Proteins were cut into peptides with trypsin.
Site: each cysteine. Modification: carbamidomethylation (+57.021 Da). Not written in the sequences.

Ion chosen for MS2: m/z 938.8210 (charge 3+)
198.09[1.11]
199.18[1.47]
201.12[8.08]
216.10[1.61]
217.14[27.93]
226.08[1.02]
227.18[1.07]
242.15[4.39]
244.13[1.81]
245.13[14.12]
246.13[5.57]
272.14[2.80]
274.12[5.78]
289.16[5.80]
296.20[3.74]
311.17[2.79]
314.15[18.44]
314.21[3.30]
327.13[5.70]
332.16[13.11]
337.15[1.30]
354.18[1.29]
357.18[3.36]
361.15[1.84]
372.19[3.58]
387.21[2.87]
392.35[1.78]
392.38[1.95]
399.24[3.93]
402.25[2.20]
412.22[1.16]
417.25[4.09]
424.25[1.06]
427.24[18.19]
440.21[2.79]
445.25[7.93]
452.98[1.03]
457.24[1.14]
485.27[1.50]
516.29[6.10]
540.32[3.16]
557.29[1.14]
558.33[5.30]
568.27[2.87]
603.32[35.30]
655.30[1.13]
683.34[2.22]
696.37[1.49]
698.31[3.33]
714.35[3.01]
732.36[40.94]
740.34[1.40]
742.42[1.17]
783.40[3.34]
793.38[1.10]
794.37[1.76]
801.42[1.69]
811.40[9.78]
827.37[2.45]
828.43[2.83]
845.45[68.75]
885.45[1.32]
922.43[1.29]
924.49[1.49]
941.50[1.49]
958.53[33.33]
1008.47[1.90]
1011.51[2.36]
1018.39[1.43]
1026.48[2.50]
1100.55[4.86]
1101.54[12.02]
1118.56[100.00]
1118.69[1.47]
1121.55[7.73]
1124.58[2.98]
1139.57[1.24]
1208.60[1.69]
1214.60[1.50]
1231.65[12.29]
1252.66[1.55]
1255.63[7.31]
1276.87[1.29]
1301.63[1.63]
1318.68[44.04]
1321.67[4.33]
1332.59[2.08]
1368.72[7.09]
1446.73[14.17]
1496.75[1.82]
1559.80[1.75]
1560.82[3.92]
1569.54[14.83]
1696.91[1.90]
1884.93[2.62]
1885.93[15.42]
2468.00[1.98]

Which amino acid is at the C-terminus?
Arginine, written R.

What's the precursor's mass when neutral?
Subtract 1.00728 from the m/z and multiply the result by 3: 2813.441 Da.

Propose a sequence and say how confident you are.
MLSIIQDKPNDLQSICILESNINR (confidence 99%)

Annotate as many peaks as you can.
289.16 y(2)+, 402.25 y(3)+, 516.29 y(4)+, 603.32 y(5)+, 732.36 y(6)+, 845.45 y(7)+, 958.53 y(8)+, 1118.56 y(9)+, 1231.65 y(10)+, 1318.68 y(11)+, 1446.73 y(12)+, 1885.93 y(16)+, 245.13 b(2)+, 332.16 b(3)+, 445.25 b(4)+, 558.33 b(5)+, 801.42 b(7)+, 1255.63 b(11)+, 1368.72 b(12)+, 272.14 y(2)-NH3+, 714.35 y(6)-H2O+, 828.43 y(7)-NH3+, 941.50 y(8)-NH3+, 1100.55 y(9)-H2O+, 1101.54 y(9)-NH3+, 314.15 b(3)-H2O+, 427.24 b(4)-H2O+, 540.32 b(5)-H2O+, 783.40 b(7)-H2O+, 217.14 a(2)+, 417.25 a(4)+, 198.09 int(QS-H2O), 199.18 int(II-CO), 201.12 int(LS), 216.10 int(QS), 227.18 int(II), 242.15 int(IQ), 244.13 int(DK), 246.13 int(IC-CO), 274.12 int(IC), 296.20 int(LSI-H2O), 314.21 int(LSI), 327.13 int(PND), 357.18 int(IQD), 361.15 int(SIC), 372.19 int(QDK), 387.21 int(ICI), 440.21 int(PNDL), 485.27 int(IQDK), 568.27 int(PNDLQ), 655.30 int(PNDLQS)

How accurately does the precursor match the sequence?
theoretical_mz=938.8211; error=-0.1 ppm.